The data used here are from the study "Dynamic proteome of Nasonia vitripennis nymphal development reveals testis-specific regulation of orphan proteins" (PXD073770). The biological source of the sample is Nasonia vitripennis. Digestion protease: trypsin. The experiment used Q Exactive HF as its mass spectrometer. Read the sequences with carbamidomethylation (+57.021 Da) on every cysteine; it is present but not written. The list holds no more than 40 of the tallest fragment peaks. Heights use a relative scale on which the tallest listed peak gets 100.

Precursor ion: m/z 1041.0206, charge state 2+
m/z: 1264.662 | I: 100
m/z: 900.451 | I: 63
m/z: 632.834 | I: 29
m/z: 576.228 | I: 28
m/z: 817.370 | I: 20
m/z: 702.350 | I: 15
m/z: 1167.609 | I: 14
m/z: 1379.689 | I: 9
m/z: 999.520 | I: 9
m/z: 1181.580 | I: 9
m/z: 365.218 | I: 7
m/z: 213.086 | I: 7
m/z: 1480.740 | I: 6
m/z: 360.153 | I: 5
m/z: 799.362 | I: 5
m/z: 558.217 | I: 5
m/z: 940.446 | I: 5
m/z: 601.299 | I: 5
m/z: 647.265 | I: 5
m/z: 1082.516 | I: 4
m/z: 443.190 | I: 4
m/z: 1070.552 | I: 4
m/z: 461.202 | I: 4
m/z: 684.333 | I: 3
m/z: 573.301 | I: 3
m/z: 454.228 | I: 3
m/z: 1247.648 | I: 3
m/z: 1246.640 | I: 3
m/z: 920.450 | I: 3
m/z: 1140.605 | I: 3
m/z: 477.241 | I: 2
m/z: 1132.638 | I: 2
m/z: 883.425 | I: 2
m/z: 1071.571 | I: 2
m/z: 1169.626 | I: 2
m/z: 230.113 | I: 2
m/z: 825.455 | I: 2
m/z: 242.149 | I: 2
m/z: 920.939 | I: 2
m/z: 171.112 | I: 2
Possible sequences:
* LGAPDFTDPPAVPTPQSGASR [very strong, 99%]
Formula: C91H141N25O31
Explained intensity: 91%
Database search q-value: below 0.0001
From protein: Glutamate--cysteine ligase (100121797, A0A7M7G6R7)
Location: 150-170
Neutral mass: 2080.027 Da
Residues whose order the peaks leave open: L1-G2, P4-D5, P13-T14, P15-Q16, S17-R21
Fragment matches: 171.112 b2, 213.086 int PD, 242.149 b3, 360.153 int PDF, 365.218 int PPAV, 454.228 b5, 461.202 int PDFT, 477.241 y5, 573.301 a6, 576.228 int PDFTD, 601.299 b6, 632.834 y13++, 684.333 b7-H2O, 702.350 b7, 799.362 b8-H2O, 817.370 b8, 883.425 y9-NH3, 900.451 y9, 920.450 y18++, 999.520 y10, 1070.552 y11, 1082.516 b11, 1167.609 y12, 1181.580 b12, 1246.640 y13-H2O, 1247.648 y13-H2O isotope, 1264.662 y13, 1379.689 b14, 1480.740 y15